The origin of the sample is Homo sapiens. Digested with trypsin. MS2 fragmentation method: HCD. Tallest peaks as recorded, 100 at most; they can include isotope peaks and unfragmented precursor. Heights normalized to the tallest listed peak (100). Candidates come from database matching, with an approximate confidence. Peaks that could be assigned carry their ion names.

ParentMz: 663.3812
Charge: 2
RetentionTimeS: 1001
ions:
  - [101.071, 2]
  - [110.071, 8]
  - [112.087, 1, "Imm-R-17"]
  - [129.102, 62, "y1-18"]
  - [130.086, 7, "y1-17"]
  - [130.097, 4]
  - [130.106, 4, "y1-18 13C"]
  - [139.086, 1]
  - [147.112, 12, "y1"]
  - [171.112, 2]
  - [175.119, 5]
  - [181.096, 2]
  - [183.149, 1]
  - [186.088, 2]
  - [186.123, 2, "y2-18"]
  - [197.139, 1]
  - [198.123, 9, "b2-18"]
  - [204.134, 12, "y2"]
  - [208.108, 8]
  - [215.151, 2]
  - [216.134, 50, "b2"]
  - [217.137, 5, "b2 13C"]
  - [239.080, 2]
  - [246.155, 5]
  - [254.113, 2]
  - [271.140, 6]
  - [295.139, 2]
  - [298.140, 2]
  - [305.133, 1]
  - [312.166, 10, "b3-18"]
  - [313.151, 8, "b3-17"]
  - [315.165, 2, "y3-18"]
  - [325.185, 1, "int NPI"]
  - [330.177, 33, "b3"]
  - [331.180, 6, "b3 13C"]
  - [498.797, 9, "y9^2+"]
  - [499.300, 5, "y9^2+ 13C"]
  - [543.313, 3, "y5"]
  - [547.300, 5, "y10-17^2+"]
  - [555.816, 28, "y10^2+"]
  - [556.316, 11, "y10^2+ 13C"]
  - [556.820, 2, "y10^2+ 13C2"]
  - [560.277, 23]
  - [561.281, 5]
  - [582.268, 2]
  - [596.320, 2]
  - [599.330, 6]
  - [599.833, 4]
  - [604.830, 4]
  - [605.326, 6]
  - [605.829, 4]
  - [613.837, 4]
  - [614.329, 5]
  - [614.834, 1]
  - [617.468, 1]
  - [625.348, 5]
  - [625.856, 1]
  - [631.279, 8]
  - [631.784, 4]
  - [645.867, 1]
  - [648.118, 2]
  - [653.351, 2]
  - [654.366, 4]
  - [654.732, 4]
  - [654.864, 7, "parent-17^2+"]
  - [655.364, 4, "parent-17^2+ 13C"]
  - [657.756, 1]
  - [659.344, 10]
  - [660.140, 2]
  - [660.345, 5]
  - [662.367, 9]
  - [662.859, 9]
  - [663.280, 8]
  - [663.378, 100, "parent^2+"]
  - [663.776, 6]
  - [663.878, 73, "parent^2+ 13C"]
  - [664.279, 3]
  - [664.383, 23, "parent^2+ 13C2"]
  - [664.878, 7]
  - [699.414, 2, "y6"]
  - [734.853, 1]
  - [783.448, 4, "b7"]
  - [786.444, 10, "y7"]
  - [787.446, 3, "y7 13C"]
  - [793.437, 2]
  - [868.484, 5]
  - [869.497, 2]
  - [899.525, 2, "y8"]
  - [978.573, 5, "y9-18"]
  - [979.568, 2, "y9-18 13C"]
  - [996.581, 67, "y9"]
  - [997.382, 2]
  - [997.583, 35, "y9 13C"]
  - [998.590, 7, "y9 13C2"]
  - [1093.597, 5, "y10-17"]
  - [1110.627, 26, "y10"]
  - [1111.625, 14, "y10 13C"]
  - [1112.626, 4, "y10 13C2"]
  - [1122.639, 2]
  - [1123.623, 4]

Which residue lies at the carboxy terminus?
Lysine, symbol K.

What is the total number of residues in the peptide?
12 residues long.

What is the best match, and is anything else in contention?
SKNPISRPLEGK
How sure: 99%

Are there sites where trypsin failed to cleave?
1 in total, after K2.

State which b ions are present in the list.
b2, b3 and b7.

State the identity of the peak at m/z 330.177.
The ion at m/z 330.177 is b3, corresponding to the first 3 residues (SKN), charge 1+.